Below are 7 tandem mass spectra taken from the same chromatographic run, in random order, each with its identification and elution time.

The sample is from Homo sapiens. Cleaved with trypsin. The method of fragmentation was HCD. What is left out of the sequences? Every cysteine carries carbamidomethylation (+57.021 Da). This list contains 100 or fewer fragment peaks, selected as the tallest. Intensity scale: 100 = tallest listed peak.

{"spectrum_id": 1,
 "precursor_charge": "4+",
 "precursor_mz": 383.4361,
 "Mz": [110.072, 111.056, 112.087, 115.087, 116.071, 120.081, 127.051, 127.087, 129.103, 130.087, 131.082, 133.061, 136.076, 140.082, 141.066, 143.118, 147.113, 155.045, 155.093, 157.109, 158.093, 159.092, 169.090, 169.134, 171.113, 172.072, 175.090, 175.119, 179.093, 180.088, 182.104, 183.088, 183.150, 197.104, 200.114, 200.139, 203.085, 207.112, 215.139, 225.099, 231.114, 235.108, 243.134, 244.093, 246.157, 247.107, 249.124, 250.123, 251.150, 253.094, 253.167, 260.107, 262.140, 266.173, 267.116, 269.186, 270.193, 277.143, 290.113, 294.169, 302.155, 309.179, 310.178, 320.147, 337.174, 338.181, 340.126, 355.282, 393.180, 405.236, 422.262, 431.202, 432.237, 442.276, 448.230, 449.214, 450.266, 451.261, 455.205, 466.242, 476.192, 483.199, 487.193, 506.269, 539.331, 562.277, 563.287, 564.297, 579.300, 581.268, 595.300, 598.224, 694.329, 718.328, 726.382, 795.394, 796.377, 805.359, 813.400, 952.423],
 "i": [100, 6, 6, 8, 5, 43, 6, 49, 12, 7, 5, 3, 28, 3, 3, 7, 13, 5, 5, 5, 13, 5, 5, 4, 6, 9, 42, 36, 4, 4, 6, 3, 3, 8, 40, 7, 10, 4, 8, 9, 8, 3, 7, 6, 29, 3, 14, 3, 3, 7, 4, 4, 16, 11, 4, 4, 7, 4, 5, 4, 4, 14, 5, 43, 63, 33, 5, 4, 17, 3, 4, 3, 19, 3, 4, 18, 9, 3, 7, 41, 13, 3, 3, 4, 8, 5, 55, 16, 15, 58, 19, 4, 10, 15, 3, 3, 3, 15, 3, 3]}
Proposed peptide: (+43.01)-RHLEFSHDQYR
Est. probability: 0.99
What each peak is:
mz,ion
175.119,y1
338.181,y2
466.242,y3
581.268,y4
718.328,y5
805.359,y6
952.423,y7
200.114,b1
337.174,b2
169.090,b2^2
579.300,b4
813.400,b6
157.109,y1-H2O
158.093,y1-NH3
448.230,y3-H2O
449.214,y3-NH3
320.147,b2-NH3
562.277,b4-NH3
795.394,b6-H2O
796.377,b6-NH3
309.179,a2
422.262,a3
197.104,internal SH-CO
207.112,internal FS-CO
215.139,internal LE-CO
225.099,internal SH
235.108,internal FS
243.134,internal LE
244.093,internal DQ
251.150,internal HL
253.094,internal HD
340.126,internal SHD
487.193,internal FSHD
110.072,Imm-H
112.087,Imm-R-NH3
120.081,Imm-F
136.076,Imm-Y
RT: 58.4 min

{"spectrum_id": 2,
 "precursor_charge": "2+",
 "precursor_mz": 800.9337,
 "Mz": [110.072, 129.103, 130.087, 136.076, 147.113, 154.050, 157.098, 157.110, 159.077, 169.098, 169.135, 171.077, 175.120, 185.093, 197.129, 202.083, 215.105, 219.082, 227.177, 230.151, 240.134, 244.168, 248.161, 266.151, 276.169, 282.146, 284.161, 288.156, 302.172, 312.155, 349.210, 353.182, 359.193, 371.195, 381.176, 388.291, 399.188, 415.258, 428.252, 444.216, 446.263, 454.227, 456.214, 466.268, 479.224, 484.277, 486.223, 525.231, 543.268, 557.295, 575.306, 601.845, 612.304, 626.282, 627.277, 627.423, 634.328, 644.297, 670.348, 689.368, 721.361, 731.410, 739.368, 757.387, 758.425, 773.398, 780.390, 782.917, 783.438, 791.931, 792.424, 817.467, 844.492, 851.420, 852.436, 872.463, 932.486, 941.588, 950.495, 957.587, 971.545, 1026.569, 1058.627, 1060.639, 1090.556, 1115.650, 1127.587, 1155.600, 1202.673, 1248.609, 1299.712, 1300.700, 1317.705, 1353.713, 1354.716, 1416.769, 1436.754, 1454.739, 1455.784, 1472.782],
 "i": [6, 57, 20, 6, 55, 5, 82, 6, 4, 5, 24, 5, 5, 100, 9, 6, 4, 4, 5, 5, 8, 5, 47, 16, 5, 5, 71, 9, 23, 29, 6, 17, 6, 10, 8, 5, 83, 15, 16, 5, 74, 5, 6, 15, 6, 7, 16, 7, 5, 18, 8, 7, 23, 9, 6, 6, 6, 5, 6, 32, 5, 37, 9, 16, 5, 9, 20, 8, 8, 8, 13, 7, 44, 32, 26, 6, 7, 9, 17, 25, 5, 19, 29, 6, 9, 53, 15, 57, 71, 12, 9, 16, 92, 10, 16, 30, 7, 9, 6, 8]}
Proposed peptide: SPVDSGTILREPTTK
Est. probability: 0.99
What each peak is:
mz,ion
147.113,y1
248.161,y2
349.210,y3
446.263,y4
575.306,y5
731.410,y6
844.492,y7
957.587,y8
1058.627,y9
1115.650,y10
1202.673,y11
601.845,y11^2
1317.705,y12
1416.769,y13
185.093,b2
284.161,b3
399.188,b4
486.223,b5
644.297,b7
757.387,b8
1026.569,b10
1155.600,b11
1353.713,b13
1454.739,b14
129.103,y1-H2O
130.087,y1-NH3
230.151,y2-H2O
428.252,y4-H2O
557.295,y5-H2O
1299.712,y12-H2O
266.151,b3-H2O
381.176,b4-H2O
525.231,b6-H2O
626.282,b7-H2O
739.368,b8-H2O
852.436,b9-H2O
1436.754,b14-H2O
157.098,a2
371.195,a4
791.931,prec-H2O^2
792.424,prec-NH3^2
159.077,internal GT
169.135,internal PV-CO
197.129,internal PV
215.105,internal VD
227.177,internal IL
312.155,internal PVD
359.193,internal SGTI
456.214,internal PVDSG
RT: 86.8 min

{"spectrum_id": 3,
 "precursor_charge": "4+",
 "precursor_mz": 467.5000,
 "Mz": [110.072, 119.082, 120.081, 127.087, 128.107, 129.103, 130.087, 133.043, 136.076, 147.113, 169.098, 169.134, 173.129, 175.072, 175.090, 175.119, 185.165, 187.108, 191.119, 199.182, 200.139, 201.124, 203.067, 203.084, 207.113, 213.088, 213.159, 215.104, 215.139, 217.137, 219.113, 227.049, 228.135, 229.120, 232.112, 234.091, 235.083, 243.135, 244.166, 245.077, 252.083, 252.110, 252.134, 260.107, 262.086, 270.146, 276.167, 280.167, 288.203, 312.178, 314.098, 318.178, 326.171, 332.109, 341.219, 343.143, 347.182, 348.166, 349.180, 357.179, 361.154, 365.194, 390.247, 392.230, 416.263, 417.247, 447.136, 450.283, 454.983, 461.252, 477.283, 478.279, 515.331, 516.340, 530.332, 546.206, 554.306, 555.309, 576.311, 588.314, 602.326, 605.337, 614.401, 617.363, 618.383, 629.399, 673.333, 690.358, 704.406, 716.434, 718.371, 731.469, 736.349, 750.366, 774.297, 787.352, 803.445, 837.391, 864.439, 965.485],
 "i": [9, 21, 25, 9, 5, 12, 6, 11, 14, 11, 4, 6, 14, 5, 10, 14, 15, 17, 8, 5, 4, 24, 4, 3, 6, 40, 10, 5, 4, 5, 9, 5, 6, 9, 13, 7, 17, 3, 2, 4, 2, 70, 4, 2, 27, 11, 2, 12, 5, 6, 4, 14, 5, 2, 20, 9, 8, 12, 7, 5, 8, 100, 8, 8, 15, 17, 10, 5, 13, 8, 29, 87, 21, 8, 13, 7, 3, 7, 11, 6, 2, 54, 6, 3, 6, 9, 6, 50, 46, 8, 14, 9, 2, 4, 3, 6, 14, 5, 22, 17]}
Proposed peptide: NHLLPDIVTCVQSSRK
Est. probability: 0.90
What each peak is:
mz,ion
147.113,y1
390.247,y3
477.283,y4
605.337,y5
704.406,y6
864.439,y7
965.485,y8
252.110,b2
365.194,b3
478.279,b4
690.358,b6
803.445,b7
129.103,y1-H2O
130.087,y1-NH3
588.314,y5-NH3
235.083,b2-NH3
347.182,b3-H2O
348.166,b3-NH3
461.252,b4-NH3
673.333,b6-NH3
450.283,a4
173.129,internal VT-CO
175.072,internal SS
185.165,internal IV-CO
200.139,internal VQ-CO
201.124,internal VT
213.088,internal PD
213.159,internal IV
228.135,internal VQ
229.120,internal DI
232.112,internal CV-CO
234.091,internal TC-CO
260.107,internal CV
262.086,internal TC
326.171,internal LPD
343.143,internal VTC-H2O
361.154,internal VTC
110.072,Imm-H
133.043,Imm-C(cam)
RT: 140.0 min

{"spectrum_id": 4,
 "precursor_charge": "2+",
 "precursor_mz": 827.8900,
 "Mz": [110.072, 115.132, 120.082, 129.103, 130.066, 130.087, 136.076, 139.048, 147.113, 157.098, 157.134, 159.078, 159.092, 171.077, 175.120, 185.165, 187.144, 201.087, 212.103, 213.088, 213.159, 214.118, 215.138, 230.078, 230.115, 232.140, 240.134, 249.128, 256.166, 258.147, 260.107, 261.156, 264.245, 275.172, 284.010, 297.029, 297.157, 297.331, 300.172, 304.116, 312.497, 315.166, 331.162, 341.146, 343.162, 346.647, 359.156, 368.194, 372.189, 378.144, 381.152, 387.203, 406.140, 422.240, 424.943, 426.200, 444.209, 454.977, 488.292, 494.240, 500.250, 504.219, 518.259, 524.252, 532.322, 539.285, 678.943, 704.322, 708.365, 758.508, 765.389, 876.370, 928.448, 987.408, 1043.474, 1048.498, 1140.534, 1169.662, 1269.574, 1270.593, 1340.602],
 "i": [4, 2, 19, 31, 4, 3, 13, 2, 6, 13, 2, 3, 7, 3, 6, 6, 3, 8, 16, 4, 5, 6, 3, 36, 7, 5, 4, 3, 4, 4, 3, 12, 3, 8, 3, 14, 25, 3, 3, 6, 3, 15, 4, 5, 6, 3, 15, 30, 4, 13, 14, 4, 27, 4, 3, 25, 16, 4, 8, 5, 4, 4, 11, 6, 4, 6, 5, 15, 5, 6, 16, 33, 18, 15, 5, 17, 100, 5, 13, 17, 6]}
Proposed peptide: (+43.01)-IGTAEPDYGALYEGR
Est. probability: 0.99
What each peak is:
mz,ion
175.120,y1
232.140,y2
524.252,y4
708.365,y6
765.389,y7
928.448,y8
1043.474,y9
1140.534,y10
1269.574,y11
1340.602,y12
157.098,b1
214.118,b2
315.166,b3
297.157,b3-H2O
368.194,b4-H2O
129.103,a1
212.103,internal GTA-H2O
230.115,internal GTA
359.156,internal GTAE
136.076,Imm-Y
RT: 164.8 min

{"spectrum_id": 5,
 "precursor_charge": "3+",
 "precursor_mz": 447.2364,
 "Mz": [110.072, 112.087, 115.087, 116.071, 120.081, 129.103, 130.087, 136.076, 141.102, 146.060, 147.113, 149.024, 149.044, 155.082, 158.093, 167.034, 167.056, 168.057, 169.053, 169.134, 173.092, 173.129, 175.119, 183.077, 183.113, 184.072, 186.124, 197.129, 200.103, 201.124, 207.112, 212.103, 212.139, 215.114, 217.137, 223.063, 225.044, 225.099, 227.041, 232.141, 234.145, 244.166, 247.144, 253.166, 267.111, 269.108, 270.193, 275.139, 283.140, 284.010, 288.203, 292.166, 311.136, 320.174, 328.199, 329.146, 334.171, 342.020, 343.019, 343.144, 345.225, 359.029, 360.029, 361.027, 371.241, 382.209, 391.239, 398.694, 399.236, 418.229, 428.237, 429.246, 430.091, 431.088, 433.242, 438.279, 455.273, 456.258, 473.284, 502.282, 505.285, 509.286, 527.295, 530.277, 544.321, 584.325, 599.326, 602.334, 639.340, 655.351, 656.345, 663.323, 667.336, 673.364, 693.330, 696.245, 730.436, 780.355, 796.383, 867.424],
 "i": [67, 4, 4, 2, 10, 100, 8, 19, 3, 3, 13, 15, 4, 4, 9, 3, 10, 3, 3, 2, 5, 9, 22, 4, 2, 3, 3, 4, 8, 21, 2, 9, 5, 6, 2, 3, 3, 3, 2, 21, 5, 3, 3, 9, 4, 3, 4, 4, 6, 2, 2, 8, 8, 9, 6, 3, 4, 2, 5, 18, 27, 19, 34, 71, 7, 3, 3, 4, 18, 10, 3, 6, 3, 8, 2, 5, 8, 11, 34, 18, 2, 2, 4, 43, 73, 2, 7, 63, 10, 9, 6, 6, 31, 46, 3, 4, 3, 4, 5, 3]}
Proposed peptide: LREMHEAQLGR
Est. probability: 0.99
What each peak is:
mz,ion
175.119,y1
232.141,y2
345.225,y3
473.284,y4
544.321,y5
673.364,y6
270.193,b2
399.236,b3
530.277,b4
667.336,b5
334.171,b5^2
796.383,b6
398.694,b6^2
867.424,b7
158.093,y1-NH3
215.114,y2-NH3
328.199,y3-NH3
455.273,y4-H2O
456.258,y4-NH3
527.295,y5-NH3
655.351,y6-H2O
253.166,b2-NH3
382.209,b3-NH3
371.241,a3
502.282,a4
639.340,a5
200.103,internal AQ
267.111,internal HE
269.108,internal MH
311.136,internal EAQ-H2O
329.146,internal EAQ
110.072,Imm-H
112.087,Imm-R-NH3
RT: 43.0 min

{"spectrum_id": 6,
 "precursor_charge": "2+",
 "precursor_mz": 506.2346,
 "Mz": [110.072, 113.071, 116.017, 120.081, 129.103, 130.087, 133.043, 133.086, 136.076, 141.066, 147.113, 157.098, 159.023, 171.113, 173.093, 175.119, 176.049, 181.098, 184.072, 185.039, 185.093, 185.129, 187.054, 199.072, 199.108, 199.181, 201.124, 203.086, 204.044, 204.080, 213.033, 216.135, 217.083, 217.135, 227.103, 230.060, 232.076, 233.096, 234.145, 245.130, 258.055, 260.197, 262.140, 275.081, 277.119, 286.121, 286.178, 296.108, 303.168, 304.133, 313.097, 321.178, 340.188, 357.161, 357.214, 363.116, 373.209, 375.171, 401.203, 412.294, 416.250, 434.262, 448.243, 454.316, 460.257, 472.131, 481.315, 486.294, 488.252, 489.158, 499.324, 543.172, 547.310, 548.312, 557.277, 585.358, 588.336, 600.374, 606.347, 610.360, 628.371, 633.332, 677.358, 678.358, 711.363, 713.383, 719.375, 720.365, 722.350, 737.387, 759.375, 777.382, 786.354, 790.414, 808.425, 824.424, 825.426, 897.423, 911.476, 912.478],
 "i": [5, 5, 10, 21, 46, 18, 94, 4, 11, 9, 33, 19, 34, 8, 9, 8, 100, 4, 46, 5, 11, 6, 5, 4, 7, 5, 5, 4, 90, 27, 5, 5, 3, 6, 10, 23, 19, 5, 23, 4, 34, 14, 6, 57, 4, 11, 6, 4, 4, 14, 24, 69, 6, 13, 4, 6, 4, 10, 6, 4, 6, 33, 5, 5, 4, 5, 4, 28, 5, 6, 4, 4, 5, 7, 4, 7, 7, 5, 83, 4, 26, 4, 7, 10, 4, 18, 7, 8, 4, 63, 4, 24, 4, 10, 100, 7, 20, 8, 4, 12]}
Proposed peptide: (+43.01)-CAMTALSSK
Est. probability: 0.99
What each peak is:
mz,ion
147.113,y1
234.145,y2
321.178,y3
434.262,y4
606.347,y6
737.387,y7
808.425,y8
204.044,b1
275.081,b2
129.103,y1-H2O
130.087,y1-NH3
216.135,y2-H2O
303.168,y3-H2O
416.250,y4-H2O
588.336,y6-H2O
719.375,y7-H2O
720.365,y7-NH3
790.414,y8-H2O
489.158,b4-H2O
176.049,a1
173.093,internal TA
185.129,internal AL
201.124,internal LS
203.086,internal AM
233.096,internal MT
286.121,internal AMT-H2O
286.178,internal TAL
304.133,internal AMT
373.209,internal TALS
375.171,internal AMTA
133.043,Imm-C(cam)
RT: 93.7 min

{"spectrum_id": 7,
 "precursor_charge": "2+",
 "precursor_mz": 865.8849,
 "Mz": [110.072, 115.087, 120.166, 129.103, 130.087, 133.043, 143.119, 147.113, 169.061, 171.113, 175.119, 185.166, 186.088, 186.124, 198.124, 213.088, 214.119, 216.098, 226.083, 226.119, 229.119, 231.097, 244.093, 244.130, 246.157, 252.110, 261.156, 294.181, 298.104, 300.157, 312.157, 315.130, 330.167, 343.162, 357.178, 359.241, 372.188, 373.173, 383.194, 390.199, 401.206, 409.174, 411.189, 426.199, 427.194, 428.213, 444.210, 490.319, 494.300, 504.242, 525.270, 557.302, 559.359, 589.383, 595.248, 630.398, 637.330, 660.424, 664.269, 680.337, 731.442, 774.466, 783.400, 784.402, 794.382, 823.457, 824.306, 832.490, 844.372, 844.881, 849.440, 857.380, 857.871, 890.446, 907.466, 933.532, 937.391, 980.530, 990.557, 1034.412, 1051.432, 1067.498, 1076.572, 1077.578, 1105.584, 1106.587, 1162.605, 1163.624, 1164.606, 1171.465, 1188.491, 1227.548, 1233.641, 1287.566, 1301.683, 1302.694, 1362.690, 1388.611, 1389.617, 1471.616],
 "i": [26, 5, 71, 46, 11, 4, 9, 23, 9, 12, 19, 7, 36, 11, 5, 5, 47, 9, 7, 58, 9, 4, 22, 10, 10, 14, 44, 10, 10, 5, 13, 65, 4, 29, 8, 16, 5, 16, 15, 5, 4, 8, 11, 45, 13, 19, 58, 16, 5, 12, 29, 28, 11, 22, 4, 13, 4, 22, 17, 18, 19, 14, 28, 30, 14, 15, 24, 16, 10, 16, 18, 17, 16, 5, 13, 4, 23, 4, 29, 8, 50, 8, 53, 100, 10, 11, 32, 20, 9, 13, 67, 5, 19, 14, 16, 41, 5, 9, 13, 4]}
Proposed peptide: (+43.01)-AVETVHNLCCNENK
Est. probability: 0.99
What each peak is:
mz,ion
147.113,y1
261.156,y2
390.199,y3
504.242,y4
664.269,y5
824.306,y6
937.391,y7
1051.432,y8
1188.491,y9
1287.566,y10
1388.611,y11
214.119,b2
343.162,b3
444.210,b4
680.337,b6
794.382,b7
907.466,b8
1067.498,b9
129.103,y1-H2O
130.087,y1-NH3
244.130,y2-NH3
372.188,y3-H2O
373.173,y3-NH3
1034.412,y8-NH3
1171.465,y9-NH3
426.199,b4-H2O
525.270,b5-H2O
890.446,b8-NH3
186.124,a2
312.157,internal VET-H2O
330.167,internal VET
110.072,Imm-H
133.043,Imm-C(cam)
1389.617,y11 13C
RT: 109.6 min